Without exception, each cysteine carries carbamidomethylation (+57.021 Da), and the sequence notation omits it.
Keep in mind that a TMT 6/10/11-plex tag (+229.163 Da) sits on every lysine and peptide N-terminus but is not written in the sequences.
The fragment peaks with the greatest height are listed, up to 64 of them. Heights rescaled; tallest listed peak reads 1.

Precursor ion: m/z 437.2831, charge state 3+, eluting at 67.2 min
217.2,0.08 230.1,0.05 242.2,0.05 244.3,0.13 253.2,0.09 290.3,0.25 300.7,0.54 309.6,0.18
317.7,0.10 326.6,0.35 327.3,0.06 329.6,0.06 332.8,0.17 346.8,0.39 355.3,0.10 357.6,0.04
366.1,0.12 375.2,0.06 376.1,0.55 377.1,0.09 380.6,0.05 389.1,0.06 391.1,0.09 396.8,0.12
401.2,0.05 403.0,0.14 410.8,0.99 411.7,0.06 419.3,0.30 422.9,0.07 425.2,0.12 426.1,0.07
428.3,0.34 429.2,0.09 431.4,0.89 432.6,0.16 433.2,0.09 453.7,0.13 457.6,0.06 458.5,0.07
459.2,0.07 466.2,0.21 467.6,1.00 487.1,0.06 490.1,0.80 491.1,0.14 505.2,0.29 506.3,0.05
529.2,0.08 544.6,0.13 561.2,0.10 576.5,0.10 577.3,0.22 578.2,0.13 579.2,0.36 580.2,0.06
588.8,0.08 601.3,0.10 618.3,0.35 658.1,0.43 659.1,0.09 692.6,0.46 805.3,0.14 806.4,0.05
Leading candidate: VHLLQGGK
Certainty: firm, 99%
Modified residues: only the fixed ones
Molecular formula: C54[13C]8H106N14[15N]2O14
Theoretical neutral mass: 1308.8284 Da
Error: -0.7 ppm
Explained intensity: 51%
Cleavages seen: 6 of 7
Residues the ladder does not order: V1-H2
Identified fragments: 376.1 [y1], 433.2 [y2], 217.2 [y2^2], 490.1 [y3], 618.3 [y4], 309.6 [y4^2], 366.1 [y5^2], 422.9 [y6^2], 466.2 [b2], 579.2 [b3], 290.3 [b3^2], 346.8 [b4^2], 410.8 [b5^2], 467.6 [b7^2], 561.2 [b3-H2O], 431.4 [prec-H2O^3], 377.1 [y1 iso1], 580.2 [b3 iso1]

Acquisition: The study covers Homo sapiens and Mus musculus. Urea lysis, reduction/alkylation, methanol-chloroform precipitation, LysC/trypsin digestion, TMT10-plex labelling, basic-pH reversed-phase fractionation (12 fractions), nanoLC C18 with SPS-MS3 on an Orbitrap Fusion. The digest was prepared with trypsin. Peptides were fragmented with CID. Fragment tolerance: 0.5 m/z.